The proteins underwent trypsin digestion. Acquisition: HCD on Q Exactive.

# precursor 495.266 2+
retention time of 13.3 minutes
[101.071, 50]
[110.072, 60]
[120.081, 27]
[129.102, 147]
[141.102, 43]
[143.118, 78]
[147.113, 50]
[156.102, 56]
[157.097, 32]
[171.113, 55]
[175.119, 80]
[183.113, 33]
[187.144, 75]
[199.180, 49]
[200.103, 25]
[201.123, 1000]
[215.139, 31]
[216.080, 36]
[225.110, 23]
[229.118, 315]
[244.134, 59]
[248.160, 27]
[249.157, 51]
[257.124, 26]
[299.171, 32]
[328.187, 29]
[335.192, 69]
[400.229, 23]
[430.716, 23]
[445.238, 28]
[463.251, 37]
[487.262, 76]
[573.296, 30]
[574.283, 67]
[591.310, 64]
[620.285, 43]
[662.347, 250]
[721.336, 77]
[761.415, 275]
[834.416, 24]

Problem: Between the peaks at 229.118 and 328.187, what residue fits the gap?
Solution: That is a gap of 99.069, so it matches valine (V) (residue mass 99.068).

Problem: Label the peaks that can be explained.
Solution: y1 +K 147.113, y2 +T 248.160, y3 +S 335.192, y4 +Q 463.251, y5 +Q 591.310, y6 +A 662.347, y7 +V 761.415, b2 +DI 229.118, b3 +V 328.187, y1-H2O 129.102, y4-H2O 445.238, y5-H2O 573.296, y5-NH3 574.283, a2 201.123, int. VA-CO 143.118, int. VA 171.113, int. AQ 200.103, int. QQ 257.124, int. VAQ 299.171, Imm-Q 101.071

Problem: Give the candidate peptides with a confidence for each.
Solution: DIVAQQSTK (prob. 99%)

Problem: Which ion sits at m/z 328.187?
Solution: The annotation at m/z 328.187 is b3, which stands for the first 3 residues (DIV), charge 1+.

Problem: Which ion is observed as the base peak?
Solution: The ion observed at m/z 201.123 is a2. It represents the first 2 residues (DI), charge 1+, minus CO.